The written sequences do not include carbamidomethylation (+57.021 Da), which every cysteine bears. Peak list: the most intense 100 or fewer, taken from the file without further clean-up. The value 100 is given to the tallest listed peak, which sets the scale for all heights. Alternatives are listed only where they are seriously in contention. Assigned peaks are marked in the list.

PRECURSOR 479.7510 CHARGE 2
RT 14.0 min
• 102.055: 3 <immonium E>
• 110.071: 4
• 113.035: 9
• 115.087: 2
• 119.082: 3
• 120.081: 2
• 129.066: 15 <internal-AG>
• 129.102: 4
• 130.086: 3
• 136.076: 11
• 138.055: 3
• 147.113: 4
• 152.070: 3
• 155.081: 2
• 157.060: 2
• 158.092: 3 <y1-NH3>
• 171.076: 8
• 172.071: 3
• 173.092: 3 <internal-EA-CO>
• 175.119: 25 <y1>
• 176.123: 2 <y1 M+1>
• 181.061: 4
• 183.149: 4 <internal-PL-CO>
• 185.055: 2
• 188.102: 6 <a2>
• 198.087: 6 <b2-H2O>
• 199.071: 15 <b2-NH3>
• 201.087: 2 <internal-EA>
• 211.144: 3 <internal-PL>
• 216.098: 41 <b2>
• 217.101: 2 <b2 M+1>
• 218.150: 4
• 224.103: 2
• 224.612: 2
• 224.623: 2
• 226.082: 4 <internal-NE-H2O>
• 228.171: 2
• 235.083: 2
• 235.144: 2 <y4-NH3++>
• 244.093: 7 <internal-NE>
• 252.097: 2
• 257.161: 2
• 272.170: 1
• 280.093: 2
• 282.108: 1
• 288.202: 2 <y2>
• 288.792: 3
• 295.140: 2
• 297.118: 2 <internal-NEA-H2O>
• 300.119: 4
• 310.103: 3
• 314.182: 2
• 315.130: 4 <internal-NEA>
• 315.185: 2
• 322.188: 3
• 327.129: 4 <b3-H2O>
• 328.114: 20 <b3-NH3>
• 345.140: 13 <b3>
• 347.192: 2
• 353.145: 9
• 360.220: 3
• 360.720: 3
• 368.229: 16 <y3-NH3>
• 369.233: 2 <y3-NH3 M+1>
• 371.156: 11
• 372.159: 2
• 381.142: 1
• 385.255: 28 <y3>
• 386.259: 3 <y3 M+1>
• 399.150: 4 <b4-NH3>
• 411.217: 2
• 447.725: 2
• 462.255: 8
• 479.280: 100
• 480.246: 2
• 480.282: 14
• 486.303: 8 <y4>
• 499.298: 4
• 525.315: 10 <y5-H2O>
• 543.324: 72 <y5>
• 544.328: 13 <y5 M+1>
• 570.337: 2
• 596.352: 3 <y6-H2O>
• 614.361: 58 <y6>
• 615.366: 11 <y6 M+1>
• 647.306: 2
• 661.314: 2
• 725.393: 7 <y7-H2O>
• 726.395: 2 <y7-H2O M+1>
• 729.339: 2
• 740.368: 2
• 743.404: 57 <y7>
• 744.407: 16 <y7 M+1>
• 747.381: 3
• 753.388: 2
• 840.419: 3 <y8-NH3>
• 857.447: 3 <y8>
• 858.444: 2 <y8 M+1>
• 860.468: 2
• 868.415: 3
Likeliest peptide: TNEAGTPLR, very strong
PTMs: none; Chemical formula: C39H67N13O15; Precursor error: -0.5 ppm; Explained intensity: 63%; Bond coverage: 8 of 8; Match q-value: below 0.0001; Neutral mass: 957.487 Da; Residues the ladder does not order: none

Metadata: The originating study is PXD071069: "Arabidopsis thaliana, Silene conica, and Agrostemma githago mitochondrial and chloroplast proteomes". Sample conditions: organism: Arabidopsis thaliana; strain: Col-0; material: purified chloroplasts from rosette leaves; time: about 9 weeks after sowing; medium: potting mix, short day (10 h light); extract: PreOmics iST lysis, S-trap tryptic digest. The proteins had been digested by trypsin. Instrument: Q Exactive HF; fragmentation: HCD.